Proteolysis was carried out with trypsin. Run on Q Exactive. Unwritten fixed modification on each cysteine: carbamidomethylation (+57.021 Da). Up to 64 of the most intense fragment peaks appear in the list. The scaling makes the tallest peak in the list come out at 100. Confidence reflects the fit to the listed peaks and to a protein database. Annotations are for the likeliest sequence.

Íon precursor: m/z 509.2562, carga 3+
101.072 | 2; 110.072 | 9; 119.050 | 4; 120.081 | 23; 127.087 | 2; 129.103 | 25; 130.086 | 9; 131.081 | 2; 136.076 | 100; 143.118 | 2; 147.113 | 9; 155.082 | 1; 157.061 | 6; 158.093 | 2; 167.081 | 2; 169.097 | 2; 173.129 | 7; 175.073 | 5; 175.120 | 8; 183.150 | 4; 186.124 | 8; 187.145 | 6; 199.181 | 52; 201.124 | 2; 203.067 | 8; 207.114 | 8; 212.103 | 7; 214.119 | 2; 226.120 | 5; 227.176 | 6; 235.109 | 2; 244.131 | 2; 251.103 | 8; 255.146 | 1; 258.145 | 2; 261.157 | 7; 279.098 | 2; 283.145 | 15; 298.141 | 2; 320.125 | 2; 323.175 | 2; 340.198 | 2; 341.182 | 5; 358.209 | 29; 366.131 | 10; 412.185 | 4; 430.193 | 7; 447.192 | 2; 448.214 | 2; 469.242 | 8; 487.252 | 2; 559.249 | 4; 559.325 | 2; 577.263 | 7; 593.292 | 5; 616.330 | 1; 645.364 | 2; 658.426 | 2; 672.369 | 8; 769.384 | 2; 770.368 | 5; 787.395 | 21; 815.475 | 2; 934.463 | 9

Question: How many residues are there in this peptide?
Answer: Residues: 13.

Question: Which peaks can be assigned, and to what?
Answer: y1 (147.113); y2 (261.157); y2²⁺ (131.081); y3 (358.209); y4 (487.252); y4²⁺ (244.131); y6 (672.369); y7 (787.395); y8 (934.463); b2 (227.176); y1-H2O (129.103); y1-NH3 (130.086); y3-H2O (340.198); y3-NH3 (341.182); y4-H2O (469.242); y7-H2O (769.384); y7-NH3 (770.368); a2 (199.181); internal IS-CO (173.129); internal SD-CO (175.073); internal GK (186.124); internal IS (201.124); internal SD (203.067); internal PN (212.103); internal DY-CO (251.103); internal KE (258.145); internal DY (279.098); internal FN(deam)G (320.125); internal SDY (366.131); internal N(deam)GKE (430.193); immonium F (120.081); immonium Y (136.076)

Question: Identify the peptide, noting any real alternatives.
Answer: LISDYFN(deam)GKEPNK
Chance of being right: 90%
Also possible: none in contention

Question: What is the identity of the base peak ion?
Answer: Identity of m/z 136.076: immonium Y - the immonium ion of tyrosine.

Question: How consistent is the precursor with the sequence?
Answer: The m/z calculates to 509.2560, so the error is +0.5 ppm.

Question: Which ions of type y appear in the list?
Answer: y1, y2, y3, y4, y6, y7 and y8.